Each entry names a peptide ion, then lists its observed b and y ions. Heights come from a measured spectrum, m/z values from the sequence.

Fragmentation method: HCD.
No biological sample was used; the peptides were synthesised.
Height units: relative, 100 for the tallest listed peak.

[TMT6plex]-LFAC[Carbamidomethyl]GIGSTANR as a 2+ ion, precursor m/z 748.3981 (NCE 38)
175.119 (68.02) <y1> | 289.162 (6.00) <y2> | 343.254 (100.00) <b1> | 360.199 (9.00) <y3> | 461.247 (7.00) <y4>
490.323 (54.00) <b2> | 548.279 (6.00) <y5> | 561.360 (29.00) <b3> | 605.300 (21.00) <y6> | 718.384 (11.00) <y7>
721.390 (20.00) <b4> | 775.406 (24.00) <y8> | 778.412 (66.02) <b5> | 891.496 (29.00) <b6> | 935.436 (29.00) <y9>
948.517 (20.00) <b7> | 1006.473 (39.99) <y10> | 1035.549 (12.00) <b8> | 1136.597 (8.00) <b9> | 1153.542 (77.98) <y11>
1321.677 (16.00) <b11>

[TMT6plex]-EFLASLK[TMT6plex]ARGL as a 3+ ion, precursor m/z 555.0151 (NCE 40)
132.102 (15.00) <y1> | 189.123 (22.00) <y2> | 359.213 (81.98) <b1> | 416.262 (14.00) <y4> | 487.321 (13.00) <y7++>
506.281 (100.00) <b2> | 522.840 (28.00) <y8++> | 579.382 (17.00) <y9++> | 619.365 (71.00) <b3> | 624.392 (96.00) <b7++>
652.916 (73.00) <y10++> | 659.910 (37.01) <b8++> | 690.402 (60.99) <b4> | 773.519 (18.99) <y5> | 777.434 (45.00) <b5>
973.636 (20.00) <y7> | 1044.673 (32.01) <y8>

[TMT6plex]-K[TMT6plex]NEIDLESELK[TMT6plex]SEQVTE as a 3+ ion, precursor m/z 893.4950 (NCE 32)
148.060 (5.88) <y1> | 249.108 (21.18) <y2> | 294.218 (2.35) <b1++> | 348.177 (2.35) <y3> | 351.239 (2.35) <b2++>
415.760 (24.70) <b3++> | 472.302 (12.94) <b4++> | 476.235 (2.35) <y4> | 529.816 (100.00) <b5++> | 586.358 (22.34) <b6++>
587.428 (2.35) <b1> | 650.879 (45.86) <b7++> | 694.395 (16.47) <b8++> | 758.917 (30.59) <b9++> | 815.459 (15.29) <b10++>
830.514 (4.71) <b3> | 943.598 (2.35) <b4> | 994.088 (24.70) <b11++> | 1037.604 (8.24) <b12++> | 1049.568 (11.76) <y7>
1058.625 (7.06) <b5> | 1102.125 (21.18) <b13++> | 1162.652 (7.06) <y8> | 1166.154 (22.34) <b14++> | 1171.709 (2.35) <b6>
1215.688 (9.41) <b15++> | 1291.694 (3.53) <y9> | 1300.751 (4.71) <b7> | 1378.726 (8.24) <y10> | 1507.769 (3.53) <y11>
1516.826 (2.35) <b9> | 1620.853 (5.88) <y12> | 1735.880 (1.18) <y13>

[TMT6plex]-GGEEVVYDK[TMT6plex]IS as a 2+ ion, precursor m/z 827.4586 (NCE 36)
287.192 (25.00) <b1> | 344.213 (14.00) <b2> | 473.256 (32.01) <b3> | 576.392 (100.00) <y3> | 602.298 (81.98) <b4>
691.419 (24.00) <y4> | 701.367 (74.02) <b5> | 718.395 (89.99) <b9++> | 774.937 (58.98) <b10++> | 800.435 (60.01) <b6>
854.482 (35.01) <y5> | 953.551 (18.99) <y6> | 963.498 (17.00) <b7> | 1052.619 (12.00) <y7> | 1078.525 (72.02) <b8>
1181.661 (8.00) <y8>

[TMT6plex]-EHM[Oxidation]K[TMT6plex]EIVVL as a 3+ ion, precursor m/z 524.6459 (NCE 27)
132.102 (11.54) <y1> | 231.170 (38.45) <y2> | 322.157 (3.85) <b3++> | 496.272 (7.69) <b2> | 500.786 (7.69) <b4++>
565.307 (19.23) <b5++> | 621.849 (50.00) <b6++> | 671.384 (100.00) <b7++> | 720.918 (23.08) <b8++>

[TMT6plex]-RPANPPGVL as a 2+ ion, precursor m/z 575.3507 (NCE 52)
132.102 (17.00) <y1> | 231.170 (15.00) <y2> | 288.192 (4.00) <y3> | 334.706 (72.02) <b4++> | 383.232 (100.00) <b5++>
385.245 (20.00) <y4> | 386.271 (54.00) <b1> | 431.758 (14.00) <b6++> | 460.269 (7.00) <b7++> | 482.297 (25.00) <y5>
554.361 (18.99) <b3> | 668.404 (54.00) <b4> | 765.457 (3.00) <b5> | 862.510 (2.00) <b6> | 919.531 (4.00) <b7>

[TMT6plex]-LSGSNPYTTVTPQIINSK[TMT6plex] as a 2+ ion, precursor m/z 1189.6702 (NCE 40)
343.254 (47.00) <b1> | 376.276 (38.99) <y1> | 430.286 (26.00) <b2> | 463.308 (38.99) <y2> | 487.308 (23.00) <b3>
574.340 (39.99) <b4> | 577.351 (47.00) <y3> | 688.383 (100.00) <b5> | 690.435 (31.01) <y4> | 785.435 (13.00) <b6>
803.519 (13.00) <y5> | 948.499 (16.00) <b7> | 1028.630 (37.01) <y7> | 1049.547 (15.00) <b8> | 1129.678 (11.00) <y8>
1150.594 (9.00) <b9> | 1228.746 (2.00) <y9> | 1249.663 (6.00) <b10> | 1350.710 (5.00) <b11>

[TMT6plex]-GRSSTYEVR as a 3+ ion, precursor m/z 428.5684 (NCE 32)
175.119 (66.02) <y1> | 222.150 (14.00) <b2++> | 265.666 (5.00) <b3++> | 274.187 (87.01) <y2> | 283.650 (4.00) <y4++>
287.192 (5.00) <b1> | 359.706 (10.00) <b5++> | 403.230 (22.00) <y3> | 441.238 (25.00) <b6++> | 505.759 (100.00) <b7++>
555.293 (14.00) <b8++> | 566.293 (43.99) <y4> | 667.341 (18.01) <y5> | 754.373 (10.00) <y6> | 841.405 (14.00) <y7>

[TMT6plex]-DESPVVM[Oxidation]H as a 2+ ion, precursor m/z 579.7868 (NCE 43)
156.077 (100.00) <y1> | 303.112 (10.00) <y2> | 345.197 (21.00) <b1> | 402.181 (2.00) <y3> | 474.240 (32.01) <b2>
561.272 (81.98) <b3> | 658.325 (17.00) <b4> | 757.393 (75.00) <b5> | 856.461 (18.01) <b6>

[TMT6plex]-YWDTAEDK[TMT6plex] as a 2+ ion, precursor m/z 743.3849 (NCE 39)
376.276 (100.00) <y1> | 393.234 (73.00) <b1> | 491.303 (23.00) <y2> | 579.313 (15.00) <b2> | 620.345 (15.00) <y3>
691.382 (14.00) <y4> | 694.340 (62.01) <b3> | 792.430 (31.01) <y5> | 795.387 (13.00) <b4> | 866.425 (8.00) <b5>
907.457 (13.00) <y6> | 995.467 (7.00) <b6> | 1093.536 (13.00) <y7> | 1110.494 (13.00) <b7>

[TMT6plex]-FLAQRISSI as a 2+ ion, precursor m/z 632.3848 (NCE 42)
132.102 (22.00) <y1> | 219.134 (40.99) <y2> | 306.166 (7.00) <y3> | 377.239 (100.00) <b1> | 419.250 (2.00) <y4>
423.263 (64.99) <b5++> | 479.805 (5.00) <b6++> | 490.323 (87.99) <b2> | 523.321 (10.00) <b7++> | 561.360 (93.02) <b3>
566.837 (13.00) <b8++> | 575.351 (16.00) <y5> | 689.418 (33.01) <b4> | 703.410 (6.00) <y6> | 774.447 (27.00) <y7>
845.519 (1.00) <b5> | 887.531 (22.00) <y8>